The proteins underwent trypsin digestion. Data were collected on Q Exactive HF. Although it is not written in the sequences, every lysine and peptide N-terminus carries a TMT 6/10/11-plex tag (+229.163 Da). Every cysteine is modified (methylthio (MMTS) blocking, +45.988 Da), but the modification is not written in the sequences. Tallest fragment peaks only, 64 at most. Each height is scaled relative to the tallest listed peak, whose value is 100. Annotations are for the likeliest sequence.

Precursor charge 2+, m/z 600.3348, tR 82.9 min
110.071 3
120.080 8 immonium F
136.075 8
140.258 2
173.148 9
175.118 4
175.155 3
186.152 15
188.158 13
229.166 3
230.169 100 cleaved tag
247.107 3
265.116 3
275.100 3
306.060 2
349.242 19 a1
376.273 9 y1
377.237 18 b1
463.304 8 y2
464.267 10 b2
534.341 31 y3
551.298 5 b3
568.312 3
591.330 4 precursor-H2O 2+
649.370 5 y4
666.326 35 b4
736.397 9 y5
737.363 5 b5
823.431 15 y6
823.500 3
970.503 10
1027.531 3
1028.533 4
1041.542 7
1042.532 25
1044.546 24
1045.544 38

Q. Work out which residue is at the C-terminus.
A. Lysine, symbol K.

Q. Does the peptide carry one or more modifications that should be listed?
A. No, none to report.

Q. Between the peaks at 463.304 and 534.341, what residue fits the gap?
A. The step is 71.037; alanine (A) has residue mass 71.037 and matches it.

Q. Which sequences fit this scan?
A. FSSDASK (firm, 99%)

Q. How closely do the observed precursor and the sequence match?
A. Theoretical m/z 600.3373; mass error -4.1 ppm.

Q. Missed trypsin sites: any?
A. No site was missed.

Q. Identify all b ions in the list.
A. b1, b2, b3, b4 and b5.

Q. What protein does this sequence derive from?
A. Filamin-C (Flnc, Q8VHX6, Mus musculus), residues 2632 to 2638 (other genes whose proteins hold it: 2).